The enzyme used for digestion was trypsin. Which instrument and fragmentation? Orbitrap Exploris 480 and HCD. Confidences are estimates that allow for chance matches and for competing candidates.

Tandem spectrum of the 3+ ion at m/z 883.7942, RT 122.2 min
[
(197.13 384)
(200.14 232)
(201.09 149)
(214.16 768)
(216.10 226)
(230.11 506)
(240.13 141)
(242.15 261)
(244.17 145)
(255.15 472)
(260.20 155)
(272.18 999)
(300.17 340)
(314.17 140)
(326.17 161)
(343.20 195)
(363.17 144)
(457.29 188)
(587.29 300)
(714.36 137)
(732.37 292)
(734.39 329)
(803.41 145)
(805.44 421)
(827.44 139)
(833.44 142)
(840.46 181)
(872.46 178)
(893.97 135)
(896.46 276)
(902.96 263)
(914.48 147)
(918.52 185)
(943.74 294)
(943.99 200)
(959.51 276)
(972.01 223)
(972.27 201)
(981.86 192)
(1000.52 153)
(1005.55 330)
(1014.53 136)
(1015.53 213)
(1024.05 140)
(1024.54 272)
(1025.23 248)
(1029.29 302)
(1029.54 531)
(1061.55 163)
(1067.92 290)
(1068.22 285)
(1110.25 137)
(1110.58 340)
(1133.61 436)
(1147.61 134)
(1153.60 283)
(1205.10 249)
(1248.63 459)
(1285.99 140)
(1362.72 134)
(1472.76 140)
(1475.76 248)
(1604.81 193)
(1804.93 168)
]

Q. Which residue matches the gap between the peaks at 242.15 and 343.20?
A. The peaks are 101.05 apart, matching threonine (T) with residue mass 101.05.

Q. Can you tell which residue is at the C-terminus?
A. Lysine [K].

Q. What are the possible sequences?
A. QITNFQLSIENLDQSLANYGRPK (prob. 99%)

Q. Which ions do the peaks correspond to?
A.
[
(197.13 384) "?"
(200.14 232) "?"
(201.09 149) "?"
(214.16 768) "a2"
(216.10 226) "?"
(230.11 506) "?"
(240.13 141) "?"
(242.15 261) "b2"
(244.17 145) "y2"
(255.15 472) "?"
(260.20 155) "?"
(272.18 999) "?"
(300.17 340) "?"
(314.17 140) "?"
(326.17 161) "b3-17"
(343.20 195) "b3"
(363.17 144) "internal-TNF"
(457.29 188) "y4"
(587.29 300) "b5-17"
(714.36 137) "b6-18"
(732.37 292) "b6"
(734.39 329) "y6"
(803.41 145) "y21^3+"
(805.44 421) "y7"
(827.44 139) "b7-18"
(833.44 142) "?"
(840.46 181) "?"
(872.46 178) "?"
(893.97 135) "y16-18^2+"
(896.46 276) "?"
(902.96 263) "y16^2+"
(914.48 147) "b8-18"
(918.52 185) "y8"
(943.74 294) "?"
(943.99 200) "?"
(959.51 276) "y17^2+"
(972.01 223) "?"
(972.27 201) "?"
(981.86 192) "?"
(1000.52 153) "?"
(1005.55 330) "y9"
(1014.53 136) "y18-18^2+"
(1015.53 213) "?"
(1024.05 140) "?"
(1024.54 272) "?"
(1025.23 248) "?"
(1029.29 302) "?"
(1029.54 531) "?"
(1061.55 163) "?"
(1067.92 290) "?"
(1068.22 285) "?"
(1110.25 137) "?"
(1110.58 340) "?"
(1133.61 436) "y10"
(1147.61 134) "?"
(1153.60 283) "?"
(1205.10 249) "?"
(1248.63 459) "y11"
(1285.99 140) "?"
(1362.72 134) "?"
(1472.76 140) "?"
(1475.76 248) "y13"
(1604.81 193) "y14"
(1804.93 168) "y16"
]